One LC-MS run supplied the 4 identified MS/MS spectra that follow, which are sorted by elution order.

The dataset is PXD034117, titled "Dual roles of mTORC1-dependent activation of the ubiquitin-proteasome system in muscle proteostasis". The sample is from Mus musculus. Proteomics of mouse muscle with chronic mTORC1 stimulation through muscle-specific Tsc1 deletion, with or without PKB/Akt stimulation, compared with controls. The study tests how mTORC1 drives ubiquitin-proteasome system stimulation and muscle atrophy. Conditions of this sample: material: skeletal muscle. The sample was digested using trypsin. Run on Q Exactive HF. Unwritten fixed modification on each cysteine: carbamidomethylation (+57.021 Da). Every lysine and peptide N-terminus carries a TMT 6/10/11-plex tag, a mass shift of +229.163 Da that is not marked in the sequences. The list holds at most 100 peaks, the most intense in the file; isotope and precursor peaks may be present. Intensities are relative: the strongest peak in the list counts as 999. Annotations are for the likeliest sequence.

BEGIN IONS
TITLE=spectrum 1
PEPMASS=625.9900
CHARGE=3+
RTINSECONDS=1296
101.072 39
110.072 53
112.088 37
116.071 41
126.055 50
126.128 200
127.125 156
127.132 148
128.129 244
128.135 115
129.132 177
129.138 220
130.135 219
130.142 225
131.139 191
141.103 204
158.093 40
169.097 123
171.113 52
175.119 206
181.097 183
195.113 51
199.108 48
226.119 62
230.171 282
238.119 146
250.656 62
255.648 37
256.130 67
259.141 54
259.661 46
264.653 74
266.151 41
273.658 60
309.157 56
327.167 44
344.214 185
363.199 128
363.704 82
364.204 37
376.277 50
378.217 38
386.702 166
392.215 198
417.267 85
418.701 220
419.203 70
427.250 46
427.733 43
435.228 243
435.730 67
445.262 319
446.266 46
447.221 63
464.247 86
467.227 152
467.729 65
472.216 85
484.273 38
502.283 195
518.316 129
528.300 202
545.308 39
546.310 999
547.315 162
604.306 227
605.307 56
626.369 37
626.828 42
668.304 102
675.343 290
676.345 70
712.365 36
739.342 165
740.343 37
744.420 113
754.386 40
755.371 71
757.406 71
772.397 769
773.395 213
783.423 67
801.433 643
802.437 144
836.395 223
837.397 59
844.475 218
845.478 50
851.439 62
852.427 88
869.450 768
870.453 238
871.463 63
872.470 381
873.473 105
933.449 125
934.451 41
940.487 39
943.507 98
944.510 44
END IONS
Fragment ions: Imm-R-17 at 112.088 | reporter at 126.128 | reporter at 127.125 | reporter at 127.132 | reporter at 128.129 | reporter at 128.135 | reporter at 129.132 | reporter at 129.138 | reporter at 130.135 | reporter at 130.142 | reporter at 131.139 | internal AP-28 at 141.103 | y1-17 at 158.093 | internal AP at 169.097 | internal TP-28 at 171.113 | y1 at 175.119 | internal TP-18 at 181.097 | internal PP at 195.113 | internal TP at 199.108 | internal PAG at 226.119 | tag ion at 230.171 | internal PTG-18 at 238.119 | internal PTG at 256.130 | y2-17 at 259.141 | internal APP at 266.151 | internal PTGA at 327.167 | b1 at 344.214 | y3 at 363.199 | y3+i at 364.204 | y8-64^2 at 386.702 | a2 at 417.267 | y8^2 at 418.701 | y8^2+i at 419.203 | b2-18 at 427.250 | y9-64^2 at 435.228 | y9-64^2+i at 435.730 | b2 at 445.262 | b2+i at 446.266 | y4-17 at 447.221 | y4 at 464.247 | y9^2 at 467.227 | y9^2+i at 467.729 | a3 at 518.316 | b3-18 at 528.300 | b3 at 546.310 | b3+i at 547.315 | y6-64 at 604.306 | y6-64+i at 605.307 | y6 at 668.304 | y7-64 at 675.343 | y7-64+i at 676.345 | y7 at 739.342 | y7+i at 740.343 | y8-64 at 772.397 | y8-64+i at 773.395 | b6-18 at 783.423 | b6 at 801.433 | b6+i at 802.437 | y8 at 836.395 | y8+i at 837.397 | a7 at 844.475 | a7+i at 845.478 | y9-64 at 869.450 | y9-64+i at 870.453 | y9-64+2i at 871.463 | b7 at 872.470 | b7+i at 873.473 | y9 at 933.449 | y9+i at 934.451 | y10-64 at 940.487 | b8 at 943.507 | b8+i at 944.510
Possible sequences:
1. NTTPTGAAPPAGM[+15.9949]TSTR, 99%

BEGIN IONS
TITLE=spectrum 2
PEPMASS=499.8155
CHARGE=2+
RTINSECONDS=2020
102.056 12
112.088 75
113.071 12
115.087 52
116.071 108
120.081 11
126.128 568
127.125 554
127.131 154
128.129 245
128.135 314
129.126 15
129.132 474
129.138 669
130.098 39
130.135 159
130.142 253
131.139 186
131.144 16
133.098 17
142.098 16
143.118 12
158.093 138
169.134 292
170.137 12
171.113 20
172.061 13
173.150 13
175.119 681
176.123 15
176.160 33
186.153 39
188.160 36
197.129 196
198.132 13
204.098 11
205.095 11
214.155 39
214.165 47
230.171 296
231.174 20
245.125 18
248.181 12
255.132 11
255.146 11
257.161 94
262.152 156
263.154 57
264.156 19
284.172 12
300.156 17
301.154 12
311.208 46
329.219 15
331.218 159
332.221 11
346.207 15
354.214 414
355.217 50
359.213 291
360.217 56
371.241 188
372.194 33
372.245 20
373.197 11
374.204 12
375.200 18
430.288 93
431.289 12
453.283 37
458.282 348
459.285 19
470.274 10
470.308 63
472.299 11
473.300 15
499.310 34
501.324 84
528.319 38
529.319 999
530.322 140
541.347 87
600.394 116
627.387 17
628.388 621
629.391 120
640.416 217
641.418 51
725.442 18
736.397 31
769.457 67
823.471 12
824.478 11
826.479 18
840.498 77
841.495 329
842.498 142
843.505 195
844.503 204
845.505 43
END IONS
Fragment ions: Imm-E at 102.056 | Imm-R-17 at 112.088 | reporter at 126.128 | reporter at 127.125 | reporter at 127.131 | reporter at 128.129 | reporter at 128.135 | reporter at 129.126 | reporter at 129.132 | reporter at 129.138 | reporter at 130.135 | reporter at 130.142 | reporter at 131.139 | reporter at 131.144 | internal VA-28 at 143.118 | y1-17 at 158.093 | internal VP-28 at 169.134 | internal VP-28+i at 170.137 | internal VA at 171.113 | y1 at 175.119 | y1+i at 176.123 | internal VP at 197.129 | internal VP+i at 198.132 | tag ion at 230.171 | tag ion+i at 231.174 | y2-17 at 257.161 | a1 at 331.218 | a1+i at 332.221 | y3-17 at 354.214 | y3-17+i at 355.217 | b1 at 359.213 | b1+i at 360.217 | y3 at 371.241 | y3+i at 372.245 | a2 at 430.288 | a2+i at 431.289 | y4-17 at 453.283 | b2 at 458.282 | b2+i at 459.285 | y4 at 470.308 | b3 at 529.319 | b3+i at 530.322 | y5 at 541.347 | a4 at 600.394 | b4 at 628.388 | b4+i at 629.391 | y6 at 640.416 | y6+i at 641.418 | b5 at 725.442
Possible sequences:
1. EVAVPVR, 99%

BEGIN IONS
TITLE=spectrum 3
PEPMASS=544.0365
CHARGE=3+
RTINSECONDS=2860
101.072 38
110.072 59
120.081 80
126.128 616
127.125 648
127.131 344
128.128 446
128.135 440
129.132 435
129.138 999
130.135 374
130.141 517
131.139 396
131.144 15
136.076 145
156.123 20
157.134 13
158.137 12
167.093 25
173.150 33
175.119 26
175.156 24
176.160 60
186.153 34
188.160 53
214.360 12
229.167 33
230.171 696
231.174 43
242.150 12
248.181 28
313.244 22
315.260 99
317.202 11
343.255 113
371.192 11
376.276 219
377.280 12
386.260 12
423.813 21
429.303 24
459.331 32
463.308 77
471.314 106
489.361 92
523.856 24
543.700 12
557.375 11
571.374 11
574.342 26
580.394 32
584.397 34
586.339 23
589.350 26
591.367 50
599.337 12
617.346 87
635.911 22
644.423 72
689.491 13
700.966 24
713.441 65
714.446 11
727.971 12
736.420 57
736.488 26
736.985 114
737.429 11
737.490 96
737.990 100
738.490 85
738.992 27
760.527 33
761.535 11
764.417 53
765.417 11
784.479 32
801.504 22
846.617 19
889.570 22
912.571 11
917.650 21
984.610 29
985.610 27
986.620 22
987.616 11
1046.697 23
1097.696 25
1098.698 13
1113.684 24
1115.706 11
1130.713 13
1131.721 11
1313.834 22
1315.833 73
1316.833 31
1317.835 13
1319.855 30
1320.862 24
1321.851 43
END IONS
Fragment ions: Imm-Q at 101.072 | reporter at 126.128 | reporter at 127.125 | reporter at 127.131 | reporter at 128.128 | reporter at 128.135 | reporter at 129.132 | reporter at 129.138 | reporter at 130.135 | reporter at 130.141 | reporter at 131.139 | reporter at 131.144 | tag ion at 230.171 | tag ion+i at 231.174 | a1 at 315.260 | b1 at 343.255 | internal QLE at 371.192 | y1 at 376.276 | y1+i at 377.280 | y3^2 at 423.813 | y4^2 at 459.331 | b2 at 471.314 | y2 at 489.361 | y5^2 at 523.856 | b6^2 at 571.374 | y6^2 at 580.394 | b3 at 584.397 | y7-17^2 at 635.911 | y7^2 at 644.423 | b4 at 713.441 | b4+i at 714.446 | b5 at 784.479 | y3 at 846.617 | y4 at 917.650 | y5 at 1046.697
Possible sequences:
1. IQLEAKIK, 99%

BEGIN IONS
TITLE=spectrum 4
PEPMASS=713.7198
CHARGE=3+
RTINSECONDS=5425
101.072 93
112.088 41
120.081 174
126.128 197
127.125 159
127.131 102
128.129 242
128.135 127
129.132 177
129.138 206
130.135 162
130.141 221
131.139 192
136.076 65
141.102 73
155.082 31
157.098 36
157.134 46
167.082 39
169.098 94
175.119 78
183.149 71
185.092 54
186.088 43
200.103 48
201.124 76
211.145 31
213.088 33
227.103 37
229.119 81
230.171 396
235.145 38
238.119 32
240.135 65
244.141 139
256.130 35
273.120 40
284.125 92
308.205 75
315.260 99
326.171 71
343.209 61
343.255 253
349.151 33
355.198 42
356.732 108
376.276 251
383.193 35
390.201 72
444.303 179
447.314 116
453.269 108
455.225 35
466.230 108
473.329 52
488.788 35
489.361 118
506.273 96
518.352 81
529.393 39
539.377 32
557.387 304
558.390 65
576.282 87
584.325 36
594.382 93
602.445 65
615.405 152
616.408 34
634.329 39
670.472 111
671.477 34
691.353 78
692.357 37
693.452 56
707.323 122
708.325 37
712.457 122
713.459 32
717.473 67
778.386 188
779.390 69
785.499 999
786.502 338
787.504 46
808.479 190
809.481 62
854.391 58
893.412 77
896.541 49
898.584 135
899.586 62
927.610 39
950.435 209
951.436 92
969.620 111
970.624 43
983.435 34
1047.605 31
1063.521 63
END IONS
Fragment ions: Imm-Q at 101.072 | Imm-F at 120.081 | reporter at 126.128 | reporter at 127.125 | reporter at 127.131 | reporter at 128.129 | reporter at 128.135 | reporter at 129.132 | reporter at 129.138 | reporter at 130.135 | reporter at 130.141 | reporter at 131.139 | tag ion at 230.171 | y1 at 376.276 | b1 at 390.201 | y2 at 489.361 | b2 at 576.282 | y3 at 602.445 | b3 at 707.323 | b3+i at 708.325 | y4 at 717.473 | b4 at 854.391 | y6 at 927.610 | b5 at 983.435
Possible sequences:
1. CWMFETQPLDILK, 90%